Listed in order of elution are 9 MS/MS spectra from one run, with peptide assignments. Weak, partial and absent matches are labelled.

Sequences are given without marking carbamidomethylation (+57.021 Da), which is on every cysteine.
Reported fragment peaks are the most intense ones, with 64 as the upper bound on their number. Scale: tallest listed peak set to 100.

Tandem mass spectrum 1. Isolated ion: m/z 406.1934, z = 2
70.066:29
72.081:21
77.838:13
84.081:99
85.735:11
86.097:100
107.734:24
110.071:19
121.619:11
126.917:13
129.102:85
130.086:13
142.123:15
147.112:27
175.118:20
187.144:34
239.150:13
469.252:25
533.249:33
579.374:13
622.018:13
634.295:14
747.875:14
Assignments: nothing assigned
Match: unidentified

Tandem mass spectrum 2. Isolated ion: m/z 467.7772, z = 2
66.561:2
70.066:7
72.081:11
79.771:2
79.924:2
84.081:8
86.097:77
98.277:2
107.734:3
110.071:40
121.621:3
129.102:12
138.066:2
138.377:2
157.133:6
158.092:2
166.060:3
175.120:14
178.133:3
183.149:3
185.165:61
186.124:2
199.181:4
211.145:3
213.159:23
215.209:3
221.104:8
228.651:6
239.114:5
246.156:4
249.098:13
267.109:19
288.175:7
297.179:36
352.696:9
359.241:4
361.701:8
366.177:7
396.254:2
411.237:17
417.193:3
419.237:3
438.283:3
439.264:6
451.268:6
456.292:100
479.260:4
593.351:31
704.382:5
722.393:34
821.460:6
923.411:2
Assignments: nothing assigned
Match: no confident match

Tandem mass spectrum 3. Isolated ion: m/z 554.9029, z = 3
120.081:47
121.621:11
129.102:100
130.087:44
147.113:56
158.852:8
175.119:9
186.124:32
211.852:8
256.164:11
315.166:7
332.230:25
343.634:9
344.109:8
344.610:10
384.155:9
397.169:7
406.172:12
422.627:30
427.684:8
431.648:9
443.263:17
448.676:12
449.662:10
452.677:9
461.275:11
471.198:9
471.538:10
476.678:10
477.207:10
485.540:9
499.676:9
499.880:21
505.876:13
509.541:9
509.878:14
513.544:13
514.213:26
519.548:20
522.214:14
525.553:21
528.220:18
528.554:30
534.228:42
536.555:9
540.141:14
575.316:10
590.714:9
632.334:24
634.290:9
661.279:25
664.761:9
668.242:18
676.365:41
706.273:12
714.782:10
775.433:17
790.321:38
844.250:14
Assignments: nothing assigned
Match: unknown

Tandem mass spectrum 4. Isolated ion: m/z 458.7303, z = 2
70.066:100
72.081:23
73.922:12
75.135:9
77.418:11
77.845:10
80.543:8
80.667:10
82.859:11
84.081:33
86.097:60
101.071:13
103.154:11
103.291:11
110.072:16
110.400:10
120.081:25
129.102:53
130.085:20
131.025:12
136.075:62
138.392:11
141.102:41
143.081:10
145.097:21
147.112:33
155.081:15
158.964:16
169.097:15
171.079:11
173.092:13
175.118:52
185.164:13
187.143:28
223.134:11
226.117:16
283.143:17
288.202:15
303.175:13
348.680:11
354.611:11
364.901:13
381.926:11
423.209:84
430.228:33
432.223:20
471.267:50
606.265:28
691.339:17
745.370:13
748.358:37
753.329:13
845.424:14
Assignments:
| m/z | ion |
|---|---|
| 147.112 | y1 +K |
| 430.228 | y4 +PGE |
| 691.339 | y6 +FN |
| 748.358 | y7 +G |
| 423.209 | y8^2 +P |
| 169.097 | b2 +AP |
| 226.117 | b3 +G |
| 129.102 | y1-H2O |
| 130.085 | y1-NH3 |
| 141.102 | a2 |
| 70.066 | Imm-P |
| 84.081 | Imm-K-NH3 |
| 120.081 | Imm-F |
Match: APGFNPGEK
ID confidence: strong
Close rivals: none close
Explained intensity: 41%; Protein: Carrier domain-containing protein (ASPBRDRAFT_131188, A0A1L9UCM5); Position in protein: 694-702

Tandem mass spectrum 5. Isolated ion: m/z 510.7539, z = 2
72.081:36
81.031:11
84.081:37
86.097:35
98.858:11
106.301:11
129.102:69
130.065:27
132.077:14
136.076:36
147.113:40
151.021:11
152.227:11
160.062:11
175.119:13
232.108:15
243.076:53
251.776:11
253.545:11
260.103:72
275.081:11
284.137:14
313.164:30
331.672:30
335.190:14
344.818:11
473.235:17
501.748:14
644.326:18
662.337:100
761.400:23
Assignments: nothing assigned
Match: no reliable match

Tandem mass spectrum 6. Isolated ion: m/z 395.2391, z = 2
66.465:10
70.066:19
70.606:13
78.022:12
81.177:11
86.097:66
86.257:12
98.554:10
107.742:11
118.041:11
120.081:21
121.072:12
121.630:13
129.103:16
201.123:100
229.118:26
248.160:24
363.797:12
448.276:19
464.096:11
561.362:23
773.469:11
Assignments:
| m/z | ion |
|---|---|
| 248.160 | y2 +TK |
| 448.276 | y4 +SI |
| 561.362 | y5 +I |
| 229.118 | b2 +DL |
| 129.103 | y1-H2O |
| 201.123 | a2 |
| 86.097 | Imm-L/I |
Match: DLISITK
ID confidence: moderate
Close rivals: none close

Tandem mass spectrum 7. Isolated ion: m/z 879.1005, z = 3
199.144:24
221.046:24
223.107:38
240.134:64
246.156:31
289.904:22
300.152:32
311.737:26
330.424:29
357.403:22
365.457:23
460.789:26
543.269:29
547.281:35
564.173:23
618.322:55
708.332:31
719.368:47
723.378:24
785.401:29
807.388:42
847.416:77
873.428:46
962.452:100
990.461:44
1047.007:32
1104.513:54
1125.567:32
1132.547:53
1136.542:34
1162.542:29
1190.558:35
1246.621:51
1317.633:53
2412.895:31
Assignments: nothing assigned
Match: unidentified

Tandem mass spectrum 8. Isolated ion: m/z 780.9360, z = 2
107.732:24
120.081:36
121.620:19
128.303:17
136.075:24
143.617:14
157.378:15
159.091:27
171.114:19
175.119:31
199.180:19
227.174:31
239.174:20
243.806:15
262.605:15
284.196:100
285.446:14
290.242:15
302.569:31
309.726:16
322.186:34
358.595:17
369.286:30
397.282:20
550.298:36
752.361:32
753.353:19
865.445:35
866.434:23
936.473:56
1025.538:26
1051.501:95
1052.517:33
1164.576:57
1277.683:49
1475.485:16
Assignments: nothing assigned
Match: unassigned

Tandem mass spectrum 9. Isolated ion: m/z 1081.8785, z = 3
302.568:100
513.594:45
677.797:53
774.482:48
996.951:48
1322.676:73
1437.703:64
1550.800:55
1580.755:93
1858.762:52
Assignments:
| m/z | ion |
|---|---|
| 1322.676 | y11 |
| 1437.703 | y12 +D |
| 1550.800 | y13 +L |
| 677.797 | b12^2 |
| 1580.755 | b14 +IL |
Match: [Acetyl]-ADQEVPHATFDTILILDFGSQYTHLLTR
ID confidence: weak
Close rivals: none close

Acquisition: This sample is of Aspergillus brasiliensis CBS 101740 origin. The sample: strain: CBS 101740; material: conidia; treatment: pulsed light; dose: 1.24 J/cm2. Protease: trypsin. Spectrometer: Q Exactive HF.